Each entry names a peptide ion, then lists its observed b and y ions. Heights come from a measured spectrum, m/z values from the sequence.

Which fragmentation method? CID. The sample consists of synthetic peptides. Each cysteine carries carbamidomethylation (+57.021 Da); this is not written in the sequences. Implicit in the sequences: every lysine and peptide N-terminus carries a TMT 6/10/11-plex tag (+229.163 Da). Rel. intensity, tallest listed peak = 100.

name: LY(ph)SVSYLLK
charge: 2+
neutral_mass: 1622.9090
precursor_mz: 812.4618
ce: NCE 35
mz_values: [343.2543, 376.2757, 489.3598, 586.2839, 602.4438, 673.3160, 765.5072, 772.3844, 852.5392, 859.4164, 951.6076, 1022.4797, 1038.6396, 1135.5638, 1248.6478, 1281.6693]
intensity_values: [7, 28, 22, 6, 20, 5, 14, 100, 27, 3, 7, 7, 10, 26, 25, 10]
ion: ["b1+", "y1+", "y2+", "b2+", "y3+", "b3+", "y4+", "b4+", "y5+", "b5+", "y6+", "b6+", "y7+", "b7+", "b8+", "y8+"]

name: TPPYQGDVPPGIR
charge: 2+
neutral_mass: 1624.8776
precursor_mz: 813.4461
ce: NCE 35
mz_values: [331.2179, 377.2163, 442.2773, 539.3300, 599.8144, 638.3984, 648.3408, 688.3867, 753.4254, 938.5054, 988.4937, 1087.5621, 1101.5687, 1198.6215, 1295.6743, 1451.7732]
intensity_values: [19, 1, 2, 17, 3, 90, 100, 2, 2, 3, 61, 17, 2, 5, 53, 3]
ion: ["b1+", "y7++", "y4+", "y5+", "y11++", "y6+", "y12++", "b4+", "y7+", "y9+", "b7+", "b8+", "y10+", "y11+", "y12+", "b12+"]

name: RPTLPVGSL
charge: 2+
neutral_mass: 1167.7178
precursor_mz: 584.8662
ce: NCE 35
mz_values: [219.1339, 276.1554, 349.2315, 375.2238, 386.2713, 397.7579, 447.2921, 472.2766, 475.8029, 483.3241, 519.3189, 697.4558, 783.4611, 893.5770, 950.5984, 1037.6305]
intensity_values: [5, 3, 5, 6, 16, 26, 51, 42, 44, 8, 100, 36, 8, 21, 13, 3]
ion: ["y2+", "y3+", "b4++", "y4+", "b1+", "b5++", "b6++", "y5+", "b7++", "b2+", "b8++", "b4+", "y8+", "b6+", "b7+", "b8+"]

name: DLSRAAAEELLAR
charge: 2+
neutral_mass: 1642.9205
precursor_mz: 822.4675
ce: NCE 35
mz_values: [345.1971, 359.2401, 458.2812, 472.3242, 522.2878, 545.3132, 586.8091, 593.8306, 601.3668, 643.3511, 650.3726, 699.8931, 701.4144, 730.4094, 735.4117, 772.4515, 801.4465, 843.4886, 872.4836, 914.5257, 943.5208, 1043.5682, 1172.6108, 1285.6949, 1299.7379, 1398.7791, 1469.8162]
intensity_values: [4, 1, 2, 10, 2, 2, 5, 2, 10, 11, 100, 12, 6, 2, 17, 8, 14, 2, 4, 1, 9, 9, 9, 2, 2, 2, 7]
ion: ["b1+", "y3+", "b2+", "y4+", "b8++", "b3+", "b9++", "y11++", "y5+", "b10++", "y12++", "b11++", "b4+", "y6+", "b12++", "b5+", "y7+", "b6+", "y8+", "b7+", "y9+", "b8+", "b9+", "b10+", "y12+", "b11+", "b12+"]

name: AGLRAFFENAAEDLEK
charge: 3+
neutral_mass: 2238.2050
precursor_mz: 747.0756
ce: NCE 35
mz_values: [301.2073, 376.2757, 471.3128, 496.7976, 505.3183, 561.3189, 618.4024, 653.8589, 689.3774, 697.8537, 698.4510, 733.4293, 753.8987, 811.4122, 845.5195, 862.4719, 867.9543, 932.4756, 933.5090, 941.4990, 970.0098, 992.5879, 1004.5461, 1118.5891, 1121.6305, 1235.6735, 1247.6317, 1306.7106, 1377.7477, 1506.7903, 1621.8171]
intensity_values: [1, 20, 1, 3, 19, 22, 58, 35, 42, 5, 3, 22, 12, 100, 3, 15, 19, 22, 15, 5, 6, 1, 3, 6, 3, 1, 1, 2, 1, 1, 1]
ion: ["b1+", "y1+", "b3+", "b7++", "y2+", "b8++", "y3+", "b10++", "b11++", "y10++", "b5+", "y4+", "b12++", "b13++", "b6+", "y5+", "b14++", "b15++", "y6+", "y14++", "y15++", "b7+", "y7+", "y8+", "b8+", "b9+", "y9+", "b10+", "b11+", "b12+", "b13+"]

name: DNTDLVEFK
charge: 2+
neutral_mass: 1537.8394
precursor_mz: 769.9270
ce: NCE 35
mz_values: [345.1971, 376.2757, 459.2401, 523.3442, 560.2878, 597.8320, 652.3867, 675.3147, 751.4551, 788.3987, 864.5392, 887.4672, 979.5662, 1016.5098, 1080.6139, 1163.5781, 1194.6567]
intensity_values: [93, 17, 5, 46, 4, 1, 32, 73, 18, 14, 71, 20, 8, 30, 8, 9, 100]
ion: ["b1+", "y1+", "b2+", "y2+", "b3+", "y8++", "y3+", "b4+", "y4+", "b5+", "y5+", "b6+", "y6+", "b7+", "y7+", "b8+", "y8+"]

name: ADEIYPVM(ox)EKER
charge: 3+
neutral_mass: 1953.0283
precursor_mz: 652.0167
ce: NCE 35
mz_values: [331.2133, 416.2343, 545.2769, 567.3129, 658.3609, 705.3867, 769.9080, 821.4243, 890.4656]
intensity_values: [33, 50, 67, 17, 67, 33, 67, 100, 100]
ion: ["y3++", "b2+", "b3+", "y7++", "b4+", "y9++", "y10++", "b5+", "b11++"]

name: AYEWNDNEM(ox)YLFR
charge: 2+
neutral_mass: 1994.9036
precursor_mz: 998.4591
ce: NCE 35
mz_values: [593.3132, 779.3926, 988.4557, 1008.4624, 1251.5480, 1403.6049]
intensity_values: [60, 20, 20, 100, 20, 20]
ion: ["b3+", "b4+", "y7+", "b6+", "b8+", "y10+"]

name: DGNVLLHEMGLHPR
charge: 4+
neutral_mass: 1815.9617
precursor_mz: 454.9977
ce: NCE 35
mz_values: [175.1190, 205.1190, 272.1717, 290.1717, 326.1642, 345.1971, 355.6920, 363.8589, 401.5536, 402.2186, 409.2306, 420.2133, 434.5764, 472.5907, 488.7427, 489.7821, 491.5979, 516.2615, 522.3147, 545.2847, 548.2906, 554.3034, 579.3362, 601.8268, 615.3300, 619.8237, 648.3344, 651.3610, 704.8765, 710.3766, 728.4140, 839.4193, 841.4981]
intensity_values: [6, 5, 33, 1, 23, 2, 7, 22, 10, 14, 22, 9, 8, 1, 88, 25, 4, 55, 3, 100, 2, 24, 9, 37, 58, 2, 34, 4, 29, 12, 21, 13, 9]
ion: ["y1+", "y3++", "y2+", "y5++", "y8+++", "b1+", "y6++", "y9+++", "y10+++", "b2+", "y3+", "y7++", "y11+++", "y12+++", "y8++", "b7++", "y13+++", "b3+", "y4+", "y9++", "b13+++", "b8++", "y5+", "y10++", "b4+", "b9++", "b10++", "y11++", "b11++", "y6+", "b5+", "y7+", "b6+"]

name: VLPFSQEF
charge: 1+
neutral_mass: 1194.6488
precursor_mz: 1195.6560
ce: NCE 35
mz_values: [442.3227, 510.2195, 539.3754, 657.2878, 686.4438, 754.3406, 773.4759, 867.4247, 901.5345, 1030.5770]
intensity_values: [100, 4, 5, 3, 31, 47, 22, 34, 26, 43]
ion: ["b2+", "y4+", "b3+", "y5+", "b4+", "y6+", "b5+", "y7+", "b6+", "b7+"]

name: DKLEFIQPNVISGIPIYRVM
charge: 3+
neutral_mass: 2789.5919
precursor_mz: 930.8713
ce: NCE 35
mz_values: [345.1971, 351.7312, 405.2278, 408.2732, 472.7945, 546.3287, 568.2912, 602.8707, 666.9000, 681.3752, 715.4264, 729.9105, 772.4479, 778.4280, 815.5391, 821.9821, 878.5241, 891.5121, 944.5817, 948.5335, 950.5508, 988.5374, 1007.0929, 1035.5656, 1091.6501, 1112.1613, 1148.6497, 1193.6930, 1204.7341, 1223.7083, 1247.7180, 1271.7435, 1332.7927, 1361.7610, 1458.8137, 1586.8723, 1847.0248]
intensity_values: [4, 1, 2, 2, 20, 18, 6, 25, 100, 5, 3, 7, 25, 85, 2, 48, 42, 7, 5, 22, 25, 2, 47, 47, 9, 3, 38, 2, 20, 6, 7, 1, 46, 4, 44, 4, 1]
ion: ["b1+", "b2++", "y3+", "b3++", "b4++", "b5++", "y4+", "b6++", "b7++", "y5+", "b8++", "y13++", "b9++", "y6+", "b3+", "b10++", "b11++", "y7+", "b4+", "y8+", "b13++", "y17++", "b14++", "y9+", "b5+", "b16++", "y10+", "b17++", "b6+", "y19++", "y11+", "b18++", "b7+", "y12+", "y13+", "y14+", "y16+"]